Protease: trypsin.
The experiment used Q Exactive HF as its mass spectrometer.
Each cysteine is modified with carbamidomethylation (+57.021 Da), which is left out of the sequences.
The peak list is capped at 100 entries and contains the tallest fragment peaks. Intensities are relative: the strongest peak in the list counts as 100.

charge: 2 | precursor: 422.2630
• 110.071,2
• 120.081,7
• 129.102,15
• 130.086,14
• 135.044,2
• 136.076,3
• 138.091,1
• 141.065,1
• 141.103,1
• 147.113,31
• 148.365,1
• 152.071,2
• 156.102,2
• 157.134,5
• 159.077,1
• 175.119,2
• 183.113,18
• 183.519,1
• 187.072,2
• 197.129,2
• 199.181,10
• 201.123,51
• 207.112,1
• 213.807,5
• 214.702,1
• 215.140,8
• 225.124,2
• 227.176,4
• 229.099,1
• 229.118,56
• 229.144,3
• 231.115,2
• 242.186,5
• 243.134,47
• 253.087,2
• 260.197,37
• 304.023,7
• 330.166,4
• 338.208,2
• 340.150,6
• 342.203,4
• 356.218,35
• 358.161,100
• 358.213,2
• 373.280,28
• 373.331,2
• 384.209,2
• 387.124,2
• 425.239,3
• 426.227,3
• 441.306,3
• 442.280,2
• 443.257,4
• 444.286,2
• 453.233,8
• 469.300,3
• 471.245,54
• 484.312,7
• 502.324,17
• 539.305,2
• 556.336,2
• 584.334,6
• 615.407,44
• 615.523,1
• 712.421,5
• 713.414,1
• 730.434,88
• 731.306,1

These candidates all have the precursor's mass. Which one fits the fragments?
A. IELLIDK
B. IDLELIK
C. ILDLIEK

IDLELIK, candidate B.

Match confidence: 99%
Ions assigned: {"y1-H2O": 129.102, "y1-NH3": 130.086, "y1": 147.113, "int LI-CO": 199.181, "a2": 201.123, "int LE-CO": 215.140, "int LE-H2O": 225.124, "int LI": 227.176, "b2": 229.118, "y2-H2O": 242.186, "int LE": 243.134, "y2": 260.197, "int LEL-H2O": 338.208, "int DLE-H2O": 340.150, "b3": 342.203, "int LEL": 356.218, "int DLE": 358.161, "y3": 373.280, "b4-H2O": 453.233, "int LELI": 469.300, "b4": 471.245, "y4-H2O": 484.312, "y4": 502.324, "a5": 556.336, "b5": 584.334, "y5": 615.407, "y6-H2O": 712.421, "y6-NH3": 713.414, "y6": 730.434}